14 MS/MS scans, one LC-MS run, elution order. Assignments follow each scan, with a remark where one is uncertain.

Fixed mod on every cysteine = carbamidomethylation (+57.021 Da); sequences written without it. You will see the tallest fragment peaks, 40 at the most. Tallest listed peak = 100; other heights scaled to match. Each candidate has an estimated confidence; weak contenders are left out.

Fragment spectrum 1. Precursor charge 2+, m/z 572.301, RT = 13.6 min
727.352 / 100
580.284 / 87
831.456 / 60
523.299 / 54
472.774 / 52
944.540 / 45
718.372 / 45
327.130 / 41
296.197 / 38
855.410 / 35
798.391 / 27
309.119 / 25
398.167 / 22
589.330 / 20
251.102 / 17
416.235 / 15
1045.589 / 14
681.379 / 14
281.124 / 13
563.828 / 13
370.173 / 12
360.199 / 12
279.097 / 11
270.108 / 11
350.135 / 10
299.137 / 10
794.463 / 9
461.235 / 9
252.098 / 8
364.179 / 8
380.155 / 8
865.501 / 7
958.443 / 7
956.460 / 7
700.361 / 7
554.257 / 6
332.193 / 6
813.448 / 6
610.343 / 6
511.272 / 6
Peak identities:
a2+: 251.10
b2+: 279.10
b3+: 350.14
y4+: 511.27
y5+: 610.34
y6+: 681.38
y7+: 794.46
y8+: 865.50
Sequences that fit:
* DYALAVQHAR: 0.90
Likely co-fragmented peptide: EGTGAFGYNAR [z=2] - y3+ 360.20, y5+ 580.28, y6+ 727.35, y7+ 798.39, y8+ 855.41, y9+ 956.46

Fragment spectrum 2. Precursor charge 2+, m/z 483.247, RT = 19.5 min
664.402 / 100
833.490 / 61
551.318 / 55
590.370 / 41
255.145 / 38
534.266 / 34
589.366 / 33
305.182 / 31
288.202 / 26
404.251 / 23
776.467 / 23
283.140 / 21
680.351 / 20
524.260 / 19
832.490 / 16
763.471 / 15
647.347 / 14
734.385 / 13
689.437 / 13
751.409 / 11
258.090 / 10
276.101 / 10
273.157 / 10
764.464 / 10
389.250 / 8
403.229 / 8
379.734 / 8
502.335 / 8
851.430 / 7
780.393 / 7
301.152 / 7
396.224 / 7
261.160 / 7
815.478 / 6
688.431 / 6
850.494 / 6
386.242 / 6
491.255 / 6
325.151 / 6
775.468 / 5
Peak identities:
b4-H2O+: 325.15
y3+: 524.26
y5+: 680.35
Sequences that fit:
* EGVGVWYR: 0.90
Likely co-fragmented peptide: MGSVSLLTR [z=2] - b3+ 276.10, y3+ 389.25, y4+ 502.34, y5+ 589.37, y6+ 688.43, y7+ 775.47, y8+ 832.49

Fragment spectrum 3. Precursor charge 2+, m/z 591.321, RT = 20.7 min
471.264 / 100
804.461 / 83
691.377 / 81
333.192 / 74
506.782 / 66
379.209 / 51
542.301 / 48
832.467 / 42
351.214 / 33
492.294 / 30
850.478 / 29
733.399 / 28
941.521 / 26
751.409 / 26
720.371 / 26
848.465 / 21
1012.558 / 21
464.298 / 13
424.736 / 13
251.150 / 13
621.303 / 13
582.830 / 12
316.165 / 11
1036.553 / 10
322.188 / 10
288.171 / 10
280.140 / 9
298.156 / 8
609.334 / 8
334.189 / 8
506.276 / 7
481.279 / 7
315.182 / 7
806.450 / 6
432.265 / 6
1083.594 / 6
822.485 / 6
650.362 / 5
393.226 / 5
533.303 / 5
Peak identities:
b3-H2O+: 316.17
y7++: 424.74
y8++: 481.28
y4+: 506.28
y5+: 621.30
y6+: 720.37
y7+: 848.47
Sequences that fit:
* GYIKVDSMLR: 0.90

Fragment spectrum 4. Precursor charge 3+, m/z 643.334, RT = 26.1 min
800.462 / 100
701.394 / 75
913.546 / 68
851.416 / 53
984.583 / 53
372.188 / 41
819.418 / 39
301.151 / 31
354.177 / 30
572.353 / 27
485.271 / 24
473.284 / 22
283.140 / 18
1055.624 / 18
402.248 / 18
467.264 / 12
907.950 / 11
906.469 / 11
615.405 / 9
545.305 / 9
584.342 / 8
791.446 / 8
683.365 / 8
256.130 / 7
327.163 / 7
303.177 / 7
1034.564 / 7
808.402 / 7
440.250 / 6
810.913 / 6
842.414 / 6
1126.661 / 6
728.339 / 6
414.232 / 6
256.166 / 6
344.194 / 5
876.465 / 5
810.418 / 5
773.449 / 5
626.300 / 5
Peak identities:
y4+: 545.31
y6+: 791.45
y14-CH4SO++: 819.42
y14-H2O++: 842.41
y14++: 851.42
y7+: 906.47
y8+: 1034.56
Sequences that fit:
* LLSGQFTM(ox)KDFVEQIR: 0.90
Likely co-fragmented peptide: SAAAALVEVAVQR [z=2] - b4+ 301.15, y2+ 303.18, b5+ 372.19, y3+ 402.25, y4+ 473.28, b6+ 485.27, y5+ 572.35, b7+ 584.34, y6+ 701.39, y7+ 800.46, y8+ 913.55, y9+ 984.58, y10+ 1055.62, y11+ 1126.66

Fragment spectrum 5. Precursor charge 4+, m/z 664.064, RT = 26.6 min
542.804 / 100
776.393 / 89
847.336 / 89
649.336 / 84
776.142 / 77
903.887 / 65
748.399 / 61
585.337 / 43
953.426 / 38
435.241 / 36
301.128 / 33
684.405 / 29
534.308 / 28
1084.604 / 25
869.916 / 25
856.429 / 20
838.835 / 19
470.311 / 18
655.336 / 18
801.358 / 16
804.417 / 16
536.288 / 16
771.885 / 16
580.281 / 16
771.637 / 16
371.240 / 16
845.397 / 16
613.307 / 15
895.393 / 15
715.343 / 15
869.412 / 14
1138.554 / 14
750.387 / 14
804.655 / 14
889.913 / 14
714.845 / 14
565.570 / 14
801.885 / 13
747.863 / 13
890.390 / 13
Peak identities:
y3-CH4SO+: 371.24
y3+: 435.24
y4-CH4SO+: 470.31
y4+: 534.31
y5-CH4SO+: 585.34
b5+: 613.31
y5+: 649.34
y6-CH4SO+: 684.41
y6+: 748.40
y13++: 771.89
b15-NH3++: 838.84
b15++: 847.34
b16++: 903.89
b17++: 953.43
Sequences that fit:
* IFHNTGPDNDSDHNELVVDVLM(ox)R: 0.90

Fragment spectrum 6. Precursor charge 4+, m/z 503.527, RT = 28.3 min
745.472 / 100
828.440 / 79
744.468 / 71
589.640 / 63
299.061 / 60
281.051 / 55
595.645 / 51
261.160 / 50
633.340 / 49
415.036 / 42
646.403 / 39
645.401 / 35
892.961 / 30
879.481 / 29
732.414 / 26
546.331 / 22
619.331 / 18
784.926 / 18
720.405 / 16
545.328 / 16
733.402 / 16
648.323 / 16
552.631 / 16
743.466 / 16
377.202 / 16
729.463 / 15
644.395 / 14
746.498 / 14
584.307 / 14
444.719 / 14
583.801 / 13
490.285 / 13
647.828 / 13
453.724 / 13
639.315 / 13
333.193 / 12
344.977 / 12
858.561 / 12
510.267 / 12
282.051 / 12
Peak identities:
y3+: 377.20
y4+: 490.29
y14+++: 552.63
y15+++: 595.65
y5+: 619.33
y16+++: 633.34
y12++: 720.41
y6+: 732.41
y13++: 784.93
y14++: 828.44
y7+: 879.48
y15++: 892.96
Sequences that fit:
* ILESEGRPLHFLEITEK: 0.99

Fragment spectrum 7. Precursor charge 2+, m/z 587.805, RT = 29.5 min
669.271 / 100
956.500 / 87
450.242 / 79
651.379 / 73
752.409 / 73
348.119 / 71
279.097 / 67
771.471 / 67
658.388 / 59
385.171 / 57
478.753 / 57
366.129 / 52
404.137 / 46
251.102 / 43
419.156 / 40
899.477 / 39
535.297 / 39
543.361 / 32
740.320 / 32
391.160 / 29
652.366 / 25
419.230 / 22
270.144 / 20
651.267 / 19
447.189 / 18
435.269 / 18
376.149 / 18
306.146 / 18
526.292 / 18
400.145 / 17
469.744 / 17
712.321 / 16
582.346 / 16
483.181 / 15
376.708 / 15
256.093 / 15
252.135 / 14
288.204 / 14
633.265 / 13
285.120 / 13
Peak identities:
y2+: 288.20
b3+: 404.14
y5+: 543.36
y6+: 658.39
y7+: 771.47
Sequences that fit:
* CGWLDGVVLR: 0.90

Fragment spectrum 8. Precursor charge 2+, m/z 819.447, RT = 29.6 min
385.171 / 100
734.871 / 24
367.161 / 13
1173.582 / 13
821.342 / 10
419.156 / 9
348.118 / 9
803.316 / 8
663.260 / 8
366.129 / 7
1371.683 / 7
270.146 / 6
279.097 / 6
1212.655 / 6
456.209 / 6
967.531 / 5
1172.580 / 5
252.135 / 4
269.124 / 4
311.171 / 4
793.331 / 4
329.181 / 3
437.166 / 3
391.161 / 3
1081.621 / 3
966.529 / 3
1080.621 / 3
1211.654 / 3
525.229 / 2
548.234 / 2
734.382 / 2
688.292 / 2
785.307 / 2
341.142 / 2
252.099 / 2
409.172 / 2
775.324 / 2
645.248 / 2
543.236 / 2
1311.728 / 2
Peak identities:
b4-H2O+: 311.17
b4+: 329.18
y9+: 966.53
b12-NH3+: 1173.58
Sequences that fit:
* GVTAVMIGTNFVTVTK: 0.60
* another sequence or form: 0.40

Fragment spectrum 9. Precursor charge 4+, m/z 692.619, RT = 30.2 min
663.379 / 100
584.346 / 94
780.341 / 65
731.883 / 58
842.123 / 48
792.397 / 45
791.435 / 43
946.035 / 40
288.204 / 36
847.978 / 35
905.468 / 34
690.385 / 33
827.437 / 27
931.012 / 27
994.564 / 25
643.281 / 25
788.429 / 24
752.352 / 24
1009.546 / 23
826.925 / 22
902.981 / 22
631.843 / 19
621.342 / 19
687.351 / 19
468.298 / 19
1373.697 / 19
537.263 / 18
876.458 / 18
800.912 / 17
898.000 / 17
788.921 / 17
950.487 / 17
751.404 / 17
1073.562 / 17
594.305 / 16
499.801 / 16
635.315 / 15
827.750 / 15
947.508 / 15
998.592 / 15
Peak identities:
y2+: 288.20
b10++: 537.26
y10++: 584.35
b6+: 643.28
y18+++: 663.38
y12++: 690.39
a7+: 752.35
b7+: 780.34
y14++: 791.44
y15++: 847.98
y17++: 946.04
y18++: 994.56
Sequences that fit:
* SAEHAFHPPVITTPDGRPLDVIEIR: 0.90

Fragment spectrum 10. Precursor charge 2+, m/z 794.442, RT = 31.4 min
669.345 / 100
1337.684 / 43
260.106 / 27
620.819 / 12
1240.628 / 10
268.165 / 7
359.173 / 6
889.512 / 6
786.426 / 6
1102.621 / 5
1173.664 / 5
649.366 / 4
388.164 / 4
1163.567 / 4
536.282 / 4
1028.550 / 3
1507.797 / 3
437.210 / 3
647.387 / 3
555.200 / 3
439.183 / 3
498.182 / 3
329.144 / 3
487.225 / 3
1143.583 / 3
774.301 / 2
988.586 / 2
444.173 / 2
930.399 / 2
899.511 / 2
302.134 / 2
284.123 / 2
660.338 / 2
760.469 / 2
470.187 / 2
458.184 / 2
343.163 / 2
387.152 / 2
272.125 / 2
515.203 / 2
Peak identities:
b3-H2O+: 284.12
b3+: 302.13
y5+: 647.39
y6+: 760.47
y7+: 889.51
y8+: 988.59
y9+: 1102.62
y10+: 1173.66
Sequences that fit:
* ETALANVELPLVYR: 0.90
Likely co-fragmented peptide: VCVQDDGVGIPPDELHLVFDR [z=3] - b2+ 260.11, b3+ 359.17, y3+ 437.21, y4+ 536.28, y5+ 649.37, y6+ 786.43, y7+ 899.51, b9+ 930.40, y8+ 1028.55, y9+ 1143.58, y10+ 1240.63, y11+ 1337.68, y13+ 1507.80

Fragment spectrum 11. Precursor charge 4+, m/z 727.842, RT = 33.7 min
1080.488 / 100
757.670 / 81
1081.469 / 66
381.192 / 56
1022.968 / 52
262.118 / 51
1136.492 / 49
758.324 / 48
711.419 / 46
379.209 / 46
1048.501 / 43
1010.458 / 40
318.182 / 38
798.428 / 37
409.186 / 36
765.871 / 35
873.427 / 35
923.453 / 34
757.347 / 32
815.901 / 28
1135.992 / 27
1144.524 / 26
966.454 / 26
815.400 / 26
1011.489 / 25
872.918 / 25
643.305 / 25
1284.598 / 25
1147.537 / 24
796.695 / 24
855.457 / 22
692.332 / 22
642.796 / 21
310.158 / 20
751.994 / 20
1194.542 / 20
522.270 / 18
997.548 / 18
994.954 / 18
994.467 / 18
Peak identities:
b3+: 262.12
int(GFI): 318.18
y3+: 379.21
a4+: 381.19
b4+: 409.19
b5+: 522.27
y11++: 642.80
y12++: 692.33
y13-NH3++: 757.35
y13++: 765.87
y14++: 815.40
y14++ 13C: 815.90
y15++: 872.92
y15++ 13C: 873.43
y8+: 923.45
y18++: 994.47
y9+: 1010.46
y19++: 1022.97
y20++: 1080.49
y21-NH3++: 1135.99
y21-NH3++ 13C: 1136.49
y21++: 1144.52
y10+: 1147.54
y11+: 1284.60
Sequences that fit:
* GFGFIVQDGGGEDVFVHHSAINMDGFR: 0.99

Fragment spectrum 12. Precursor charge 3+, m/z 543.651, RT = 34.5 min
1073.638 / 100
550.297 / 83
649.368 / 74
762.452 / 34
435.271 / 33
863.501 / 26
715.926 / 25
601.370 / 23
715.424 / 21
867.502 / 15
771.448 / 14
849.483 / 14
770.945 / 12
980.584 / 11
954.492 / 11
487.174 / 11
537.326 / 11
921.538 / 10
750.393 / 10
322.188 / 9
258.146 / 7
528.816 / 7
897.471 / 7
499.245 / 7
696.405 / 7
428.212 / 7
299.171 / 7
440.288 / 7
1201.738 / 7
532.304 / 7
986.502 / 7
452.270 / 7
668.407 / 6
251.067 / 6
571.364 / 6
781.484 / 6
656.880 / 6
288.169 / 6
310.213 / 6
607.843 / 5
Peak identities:
int(EK): 258.15
b3+: 299.17
y2+: 322.19
b4+: 428.21
y3+: 435.27
int(KPLT): 440.29
y9-NH3++: 528.82
y9++: 537.33
y4+: 550.30
y10++: 601.37
y5+: 649.37
y11-H2O++: 656.88
y12++: 715.42
y12++ 13C: 715.93
y6+: 762.45
y13-NH3++: 770.95
y13-NH3++ 13C: 771.45
b8-H2O+: 849.48
y7+: 863.50
b8+: 867.50
b9+: 980.58
y9+: 1073.64
y10+: 1201.74
Sequences that fit:
* AQVEKPLTLVDLFR: 0.99

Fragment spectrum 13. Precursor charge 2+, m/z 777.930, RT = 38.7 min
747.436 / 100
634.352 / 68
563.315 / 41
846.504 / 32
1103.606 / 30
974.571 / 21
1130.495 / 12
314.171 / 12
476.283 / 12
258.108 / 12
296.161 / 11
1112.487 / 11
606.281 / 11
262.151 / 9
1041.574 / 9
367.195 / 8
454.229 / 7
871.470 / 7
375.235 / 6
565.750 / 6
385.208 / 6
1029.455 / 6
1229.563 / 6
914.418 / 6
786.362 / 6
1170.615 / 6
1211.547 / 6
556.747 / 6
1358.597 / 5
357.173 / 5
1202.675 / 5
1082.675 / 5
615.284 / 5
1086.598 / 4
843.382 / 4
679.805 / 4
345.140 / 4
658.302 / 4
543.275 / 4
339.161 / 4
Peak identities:
y7+: 871.47
y9+: 1041.57
y10+: 1170.62
Sequences that fit:
* GLTLEGLSVSYFLR: 0.60
* another sequence or form: 0.40
Likely co-fragmented peptide: EALASADQGADTVEQVIASTLSR [z=3] - y2+ 262.15, b3+ 314.17, y3+ 375.24, b4+ 385.21, y4+ 476.28, b6+ 543.28, y5+ 563.32, y6+ 634.35, b7+ 658.30, y7+ 747.44, b8+ 786.36, b9+ 843.38, y8+ 846.50, b10+ 914.42, b11+ 1029.46, y10+ 1103.61, b12+ 1130.50, y11+ 1202.68, b13+ 1229.56

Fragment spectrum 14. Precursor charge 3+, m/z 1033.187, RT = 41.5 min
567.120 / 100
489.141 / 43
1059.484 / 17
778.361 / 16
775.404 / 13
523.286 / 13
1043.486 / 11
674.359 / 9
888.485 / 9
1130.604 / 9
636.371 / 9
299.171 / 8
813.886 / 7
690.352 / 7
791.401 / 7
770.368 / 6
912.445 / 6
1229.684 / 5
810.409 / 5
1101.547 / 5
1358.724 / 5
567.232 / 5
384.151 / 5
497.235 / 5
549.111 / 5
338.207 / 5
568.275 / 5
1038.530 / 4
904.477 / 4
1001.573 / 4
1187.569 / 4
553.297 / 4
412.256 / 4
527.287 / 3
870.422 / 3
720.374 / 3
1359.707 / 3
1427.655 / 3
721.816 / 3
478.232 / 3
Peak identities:
int(NIA): 299.17
int(PGDN): 384.15
int(NIAI): 412.26
y4+: 478.23
int(PGDNI): 497.24
b5+: 553.30
int(PGDNIA): 568.28
y6+: 674.36
y7+: 775.40
y8+: 888.49
b8+: 912.45
y9+: 1001.57
b9+: 1059.48
y10+: 1130.60
y11+: 1229.68
y12+: 1358.72
Sequences that fit:
* LPENVEMVM(ox)PGDNIAIEVELITPVAMEK: 0.85
* another sequence or form: 0.15

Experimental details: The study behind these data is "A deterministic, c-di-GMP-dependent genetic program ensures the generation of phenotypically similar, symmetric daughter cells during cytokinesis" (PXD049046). Organism: Myxococcus xanthus. The protein sample was treated with trypsin for digestion. Instrument used: Orbitrap Exploris 480. Fragmentation used: HCD.